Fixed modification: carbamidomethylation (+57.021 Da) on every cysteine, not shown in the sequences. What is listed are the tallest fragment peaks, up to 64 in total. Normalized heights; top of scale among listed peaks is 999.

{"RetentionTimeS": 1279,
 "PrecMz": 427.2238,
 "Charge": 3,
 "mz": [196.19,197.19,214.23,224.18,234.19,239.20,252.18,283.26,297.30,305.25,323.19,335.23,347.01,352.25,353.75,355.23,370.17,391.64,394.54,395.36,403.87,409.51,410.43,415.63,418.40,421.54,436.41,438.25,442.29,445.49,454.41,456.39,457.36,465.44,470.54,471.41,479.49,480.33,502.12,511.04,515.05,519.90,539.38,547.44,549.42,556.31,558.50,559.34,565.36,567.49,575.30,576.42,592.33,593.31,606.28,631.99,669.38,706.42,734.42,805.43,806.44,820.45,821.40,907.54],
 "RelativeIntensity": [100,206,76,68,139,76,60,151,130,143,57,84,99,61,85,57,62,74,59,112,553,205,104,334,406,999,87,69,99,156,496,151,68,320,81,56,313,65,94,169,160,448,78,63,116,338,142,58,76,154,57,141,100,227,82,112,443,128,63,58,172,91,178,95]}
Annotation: {"234.19": "y_2", "305.25": "y_3", "442.29": "y_4", "556.31": "y_5", "669.38": "y_6", "335.23": "y_6++", "806.44": "y_7", "403.87": "y_7++", "907.54": "y_8", "454.41": "y_8++", "519.90": "y_9++", "576.42": "y_10++", "224.18": "b_2-H2O", "355.23": "b_3-H2O", "593.31": "b_5-H2O", "706.42": "b_6-H2O", "353.75": "b_6-H2O++", "820.45": "b_7-H2O", "479.49": "b_8-H2O++", "558.50": "b_10-H2O++", "214.23": "a_2", "297.30": "b_5-H2O++ or y_8-H2O+++", "567.49": "b_10++ or y_10-H2O++", "421.54": "precursor-H2O+++"}
ID: QLMTHINHASK
Conf.: 99%
Modified residues: none
Molecular formula: C54H90N18O16S
Theoretical neutral mass: 1278.6503 Da
Precursor error: -0.6 ppm
Share of listed intensity explained: 55%
Cleavages seen: 9 of 10
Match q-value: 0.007
Neutral mass: 1278.650 Da
Order not fixed by the main ion series: S10-K11

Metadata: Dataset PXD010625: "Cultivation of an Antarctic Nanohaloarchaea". The sample: run type: fraction series; organism: Candidatus Nanohaloarchaeum antarcticus with Halorubrum lacusprofundi (enrichment co-culture); material: cells (whole cell protein extract); extract: SDS-PAGE gel slice, in-gel trypsin digest; fraction: gel slice 95-175 kDa. Digested with trypsin. Instrument of acquisition: Orbitrap Fusion Lumos. The fragment scans are low resolution (about ±0.5 m/z).